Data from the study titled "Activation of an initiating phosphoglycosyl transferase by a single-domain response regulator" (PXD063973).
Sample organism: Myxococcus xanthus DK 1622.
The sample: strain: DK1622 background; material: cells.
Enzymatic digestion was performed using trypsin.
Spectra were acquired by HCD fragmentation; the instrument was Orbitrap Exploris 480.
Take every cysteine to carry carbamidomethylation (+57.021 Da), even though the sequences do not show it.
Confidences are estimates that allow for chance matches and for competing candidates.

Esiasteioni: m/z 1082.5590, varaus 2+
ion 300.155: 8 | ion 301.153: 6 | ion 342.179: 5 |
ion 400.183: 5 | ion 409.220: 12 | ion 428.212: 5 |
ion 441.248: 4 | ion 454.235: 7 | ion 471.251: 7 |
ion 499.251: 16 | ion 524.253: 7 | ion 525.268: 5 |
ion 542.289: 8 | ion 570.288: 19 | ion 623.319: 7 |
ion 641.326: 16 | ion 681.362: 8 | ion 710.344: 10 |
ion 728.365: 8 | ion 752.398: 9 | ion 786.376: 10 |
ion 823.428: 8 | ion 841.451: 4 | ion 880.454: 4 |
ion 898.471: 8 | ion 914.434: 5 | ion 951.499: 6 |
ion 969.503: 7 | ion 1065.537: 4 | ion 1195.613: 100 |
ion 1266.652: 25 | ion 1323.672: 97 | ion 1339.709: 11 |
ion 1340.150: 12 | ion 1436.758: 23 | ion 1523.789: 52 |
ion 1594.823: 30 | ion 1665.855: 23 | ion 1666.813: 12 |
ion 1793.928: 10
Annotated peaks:
b3 300.155
internal-AAAS 301.153
y3 409.220
b5 428.212
b6 499.251
y4 524.253
b7 570.288
y5 623.319
b8 641.326
b9-H2O 710.344
b9 728.365
y6 786.376
b10-H2O 823.428
b10 841.451
b11-H2O 880.454
b11 898.471
y7 914.434
b12-H2O 951.499
b12 969.503
y10 1195.613
y11 1266.652
y12 1323.672
y13 1436.758
y14 1523.789
y15 1594.823
y16 1665.855
y18 1793.928
Shortlist:
  AEVAGAAASLGAPALQYVDYAR, 99%
Mods: none; Molecular formula: C96H150N26O31; Mass error: +3.4 ppm; Backbone bonds with an ion: 15 of 21; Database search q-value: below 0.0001; Protein: Non-ribosomal peptide synthase (MXAN_4532, Q1D3S3); Residues the ladder does not order: A1-V3, P13-L15, Y20-R22